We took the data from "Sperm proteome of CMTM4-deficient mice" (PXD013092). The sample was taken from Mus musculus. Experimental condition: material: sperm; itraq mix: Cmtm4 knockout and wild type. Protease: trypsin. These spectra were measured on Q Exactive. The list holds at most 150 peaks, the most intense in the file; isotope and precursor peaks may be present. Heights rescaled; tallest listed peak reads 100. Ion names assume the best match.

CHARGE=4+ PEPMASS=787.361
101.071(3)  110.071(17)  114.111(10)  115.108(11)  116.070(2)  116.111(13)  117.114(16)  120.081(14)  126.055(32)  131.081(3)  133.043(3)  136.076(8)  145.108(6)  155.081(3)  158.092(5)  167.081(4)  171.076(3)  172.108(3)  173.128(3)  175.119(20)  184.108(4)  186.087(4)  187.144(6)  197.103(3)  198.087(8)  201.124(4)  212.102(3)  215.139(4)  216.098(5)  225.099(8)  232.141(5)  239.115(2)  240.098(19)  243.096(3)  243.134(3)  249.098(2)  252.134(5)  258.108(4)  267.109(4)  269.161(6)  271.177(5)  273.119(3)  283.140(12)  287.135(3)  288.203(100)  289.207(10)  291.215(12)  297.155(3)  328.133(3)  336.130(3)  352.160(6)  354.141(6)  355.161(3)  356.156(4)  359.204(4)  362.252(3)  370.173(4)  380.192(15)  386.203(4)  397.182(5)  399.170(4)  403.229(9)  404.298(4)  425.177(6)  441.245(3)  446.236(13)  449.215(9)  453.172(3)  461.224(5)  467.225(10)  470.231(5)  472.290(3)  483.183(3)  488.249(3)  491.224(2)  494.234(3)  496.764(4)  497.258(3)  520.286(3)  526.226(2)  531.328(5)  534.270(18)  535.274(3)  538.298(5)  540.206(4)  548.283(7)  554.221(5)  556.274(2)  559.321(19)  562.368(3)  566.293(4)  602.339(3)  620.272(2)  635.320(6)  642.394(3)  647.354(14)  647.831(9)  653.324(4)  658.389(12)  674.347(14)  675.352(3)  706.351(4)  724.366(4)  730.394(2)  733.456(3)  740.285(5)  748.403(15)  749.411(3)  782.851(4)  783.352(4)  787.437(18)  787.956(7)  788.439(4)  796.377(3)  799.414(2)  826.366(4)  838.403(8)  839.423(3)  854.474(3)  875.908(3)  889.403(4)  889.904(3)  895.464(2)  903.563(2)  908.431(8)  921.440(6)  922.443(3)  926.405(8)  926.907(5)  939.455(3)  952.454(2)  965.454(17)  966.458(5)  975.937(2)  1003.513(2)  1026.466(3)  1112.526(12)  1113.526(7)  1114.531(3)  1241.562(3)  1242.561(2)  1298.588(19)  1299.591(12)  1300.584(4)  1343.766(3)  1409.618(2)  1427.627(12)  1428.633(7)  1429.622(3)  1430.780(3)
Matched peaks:
175.119 y1 +R
288.203 y2 +L
403.229 y3 +D
534.270 y4 +M
647.354 y5 +L
748.403 y6 +T
908.431 y7 +C(cam)
965.454 y8 +G
1112.526 y9 +F
1241.562 y10 +E
1298.588 y11 +G
1427.627 y12 +E
782.851 y13^2+ +H
826.366 y14^2+ +S
926.405 y16^2+ +AE
975.937 y17^2+ +V
1026.466 y18^2+ +T
258.108 b2 +(ac)-TN
355.161 b3 +P
158.092 y1-17
271.177 y2-17
386.203 y3-17
730.394 y6-18
1409.618 y12-18
240.098 b2-18
491.224 b5-18
620.272 b6-17
155.081 internal PG
173.128 internal TV-28
184.108 internal NP-28
186.087 internal GQ
187.144 internal TL-28
197.103 internal SH-28
198.087 internal QS-18
201.124 internal TV
212.102 internal NP
215.139 internal TL
216.098 internal QS
225.099 internal SH
239.115 internal HE-28
249.098 internal HE-18
252.134 internal PPG
267.109 internal HE
273.119 internal GQS
283.140 internal PGQ
287.135 internal ANT
336.130 internal ESH-18
354.141 internal ESH
370.173 internal PGQS
380.192 internal PPGQ
425.177 internal AESH
453.172 internal HEGE
467.225 internal PPGQS
483.183 internal ESHE
556.274 internal PGQSVS
566.293 internal PPGQSV
101.071 imm(Q)
110.071 imm(H)
120.081 imm(F)
133.043 imm(C(cam))
114.111 reporter ion
115.108 reporter ion
116.111 reporter ion
117.114 reporter ion
289.207 y2 13C
535.274 y4 13C
749.411 y6 13C
783.352 y13^2+ 13C
926.907 y16^2+ 13C
966.458 y8 13C
1113.526 y9 13C
1114.531 y9 13C2
1242.561 y10 13C
1299.591 y11 13C
1300.584 y11 13C2
1428.633 y12 13C
Hits:
* (ac)-TNPPGQSVSANTVAESHEGEFGC(cam)TLMDLR (0.99)
Mods: acetylation on the N-terminus and carbamidomethylation on C23
Theoretical neutral mass: 3145.4081 Da
Bond coverage: 19 of 28
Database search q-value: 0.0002
From protein: Plasma membrane calcium-transporting ATPase 4 (Atp2b4, Q6Q477)
Protein's organism: Mus musculus